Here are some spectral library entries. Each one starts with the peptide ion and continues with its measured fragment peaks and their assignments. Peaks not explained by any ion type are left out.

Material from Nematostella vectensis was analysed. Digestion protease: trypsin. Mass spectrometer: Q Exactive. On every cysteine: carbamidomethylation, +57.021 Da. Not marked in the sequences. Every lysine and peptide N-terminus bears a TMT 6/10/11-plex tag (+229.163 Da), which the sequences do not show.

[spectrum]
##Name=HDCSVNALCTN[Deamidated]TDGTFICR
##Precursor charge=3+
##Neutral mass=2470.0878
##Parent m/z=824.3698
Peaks
m_z: 133.043; height: 16; annotation: imm C(cam)
m_z: 158.092; height: 6; annotation: y1-17
m_z: 175.118; height: 19; annotation: y1
m_z: 186.087; height: 7; annotation: internal-NA
m_z: 230.170; height: 19; annotation: cleaved tag
m_z: 321.646; height: 9; annotation: b3^2+
m_z: 335.149; height: 9; annotation: y2
m_z: 367.228; height: 8; annotation: b1
m_z: 448.232; height: 8; annotation: y3
m_z: 482.254; height: 12; annotation: b2
m_z: 595.300; height: 7; annotation: y4
m_z: 642.284; height: 7; annotation: b3
m_z: 701.321; height: 8; annotation: a4
m_z: 711.306; height: 23; annotation: b4-18
m_z: 729.316; height: 37; annotation: b4
m_z: 753.368; height: 44; annotation: y6
m_z: 800.389; height: 24; annotation: a5
m_z: 810.373; height: 23; annotation: b5-18
m_z: 828.385; height: 28; annotation: b5
m_z: 868.394; height: 15; annotation: y7
m_z: 942.427; height: 100; annotation: b6
m_z: 969.441; height: 25; annotation: y8
m_z: 1013.464; height: 100; annotation: b7
m_z: 1084.469; height: 22; annotation: y9
m_z: 1126.544; height: 9; annotation: b8
m_z: 1185.514; height: 18; annotation: y10
m_z: 1345.546; height: 18; annotation: y11
Probability correct: 99%

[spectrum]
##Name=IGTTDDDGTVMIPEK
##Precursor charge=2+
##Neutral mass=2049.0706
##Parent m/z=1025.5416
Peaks
m_z: 102.054; height: 10; annotation: imm E
m_z: 230.169; height: 73; annotation: cleaved tag
m_z: 315.258; height: 11; annotation: a1
m_z: 343.253; height: 18; annotation: b1
m_z: 376.274; height: 38; annotation: y1
m_z: 602.369; height: 100; annotation: b4
m_z: 715.454; height: 11; annotation: y4
m_z: 717.395; height: 16; annotation: b5
m_z: 832.421; height: 14; annotation: b6
m_z: 846.491; height: 12; annotation: y5
m_z: 947.448; height: 18; annotation: b7
m_z: 1016.539; height: 10; annotation: precursor-18^2+
m_z: 1103.630; height: 9; annotation: y8
m_z: 1105.520; height: 10; annotation: b9
m_z: 1204.588; height: 19; annotation: b10
m_z: 1335.625; height: 32; annotation: b11
m_z: 1448.710; height: 24; annotation: b12
Probability correct: 99%